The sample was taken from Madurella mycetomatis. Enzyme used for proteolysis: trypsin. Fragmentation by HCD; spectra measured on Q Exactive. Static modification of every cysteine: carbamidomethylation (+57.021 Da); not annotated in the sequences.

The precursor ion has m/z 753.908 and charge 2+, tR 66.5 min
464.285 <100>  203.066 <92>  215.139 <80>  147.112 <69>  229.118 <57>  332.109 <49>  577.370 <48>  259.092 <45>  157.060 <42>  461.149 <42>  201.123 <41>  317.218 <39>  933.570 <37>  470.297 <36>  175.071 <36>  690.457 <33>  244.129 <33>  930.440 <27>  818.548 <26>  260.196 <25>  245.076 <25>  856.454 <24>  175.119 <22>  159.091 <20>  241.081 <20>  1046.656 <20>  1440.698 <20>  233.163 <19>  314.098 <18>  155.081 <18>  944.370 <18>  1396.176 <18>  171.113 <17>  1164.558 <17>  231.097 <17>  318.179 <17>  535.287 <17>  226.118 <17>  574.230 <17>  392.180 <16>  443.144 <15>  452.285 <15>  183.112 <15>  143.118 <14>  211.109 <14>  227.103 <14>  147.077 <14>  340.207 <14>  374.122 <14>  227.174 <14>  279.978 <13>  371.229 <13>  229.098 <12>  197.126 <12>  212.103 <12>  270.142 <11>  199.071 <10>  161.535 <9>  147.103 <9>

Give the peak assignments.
{"y1": 147.112, "y2": 260.196, "y3": 317.218, "y4": 464.285, "y5": 577.370, "y6": 690.457, "y7": 818.548, "y8": 933.570, "y9": 1046.656, "b2": 203.066, "b3": 332.109, "b4": 461.149, "b5": 574.230, "b8": 930.440, "b3-H2O": 314.098, "b4-H2O": 443.144, "a2": 175.071, "int. GL-CO": 143.118, "int. GL": 171.113, "int. LD-CO": 201.123, "int. II": 227.174, "int. LD": 229.118, "int. EE-CO": 231.097, "int. EE-H2O": 241.081, "int. DK": 244.129, "int. DE": 245.076, "int. EE": 259.092, "int. IFG": 318.179, "int. DEE": 374.122, "int. LDKI": 470.297}

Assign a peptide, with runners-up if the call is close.
SDEELDKIIFGLK (almost certain, 99%)